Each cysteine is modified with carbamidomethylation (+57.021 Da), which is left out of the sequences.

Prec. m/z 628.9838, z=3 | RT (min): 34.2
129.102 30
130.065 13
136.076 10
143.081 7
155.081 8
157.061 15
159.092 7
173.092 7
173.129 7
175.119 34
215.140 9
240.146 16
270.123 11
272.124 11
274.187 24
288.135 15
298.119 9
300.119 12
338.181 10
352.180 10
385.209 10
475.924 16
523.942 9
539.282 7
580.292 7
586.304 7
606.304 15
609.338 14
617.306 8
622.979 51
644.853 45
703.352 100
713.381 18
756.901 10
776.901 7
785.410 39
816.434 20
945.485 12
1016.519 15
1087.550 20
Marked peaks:
  175.119 y1
  609.338 y10++
  644.853 y11++
  713.381 y12++
  756.901 y13++
  785.410 y14++
  523.942 y14+++
  776.901 y14-NH3++
  298.119 b2-H2O
  288.135 a2
  622.979 p-H2O+++
  159.092 imm W
Suggested sequence: EWGSHAQTSQIQ[Deamidated]SIRR
Confidence: unlikely, 30%
Other candidates: EWGSHAQTSQ[Deamidated]IQSIRR [unlikely, 30%]; EWGSHAQ[Deamidated]TSQIQSIRR [unlikely, 25%]; other [unlikely, 15%]
Source protein: Beta-crystallin A3 (CRYBA1, P05813) | Residues: 197-212 | Species: Homo sapiens

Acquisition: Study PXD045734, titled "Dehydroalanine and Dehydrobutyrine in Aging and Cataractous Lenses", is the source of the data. The sample comes from Homo sapiens. Sample conditions: material: lens fiber cells; extract: urea-insoluble fraction; lens region: inner nucleus. Proteins were proteolysed with trypsin. Instrument and fragmentation method: Q Exactive, HCD.